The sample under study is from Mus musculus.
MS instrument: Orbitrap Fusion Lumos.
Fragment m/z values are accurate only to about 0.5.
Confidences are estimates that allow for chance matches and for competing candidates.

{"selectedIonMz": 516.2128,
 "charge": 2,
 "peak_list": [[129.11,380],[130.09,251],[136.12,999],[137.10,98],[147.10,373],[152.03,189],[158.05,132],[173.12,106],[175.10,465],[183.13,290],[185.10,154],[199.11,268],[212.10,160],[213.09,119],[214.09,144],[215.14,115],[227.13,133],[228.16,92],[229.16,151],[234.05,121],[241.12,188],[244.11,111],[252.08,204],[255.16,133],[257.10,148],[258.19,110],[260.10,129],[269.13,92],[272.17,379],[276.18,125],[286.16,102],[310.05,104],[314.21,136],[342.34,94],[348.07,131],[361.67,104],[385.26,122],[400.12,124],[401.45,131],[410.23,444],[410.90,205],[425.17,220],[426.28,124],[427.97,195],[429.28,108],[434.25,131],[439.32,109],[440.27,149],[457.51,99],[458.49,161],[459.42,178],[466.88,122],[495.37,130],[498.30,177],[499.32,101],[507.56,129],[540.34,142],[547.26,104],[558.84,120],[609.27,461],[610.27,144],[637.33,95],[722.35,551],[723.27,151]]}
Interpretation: GGPLS[+79.9663]DSYR, 99%
Modified residues: phosphorylation on S5
Elemental formula: C40H63N12O18P
Theoretical neutral mass: 1030.4121 Da
Precursor mass error: -1.0 ppm
Bond coverage: 4 of 8
Neutral mass: 1030.411 Da
Peak labels:
136.12,imm(Y)
175.10,y1
212.10,b3
410.23,y7-H3PO4(2+)
425.17,y3
540.34,y4
609.27,y5-H3PO4
610.27,y5-H3PO4+i
722.35,y6-H3PO4
723.27,y6-H3PO4+i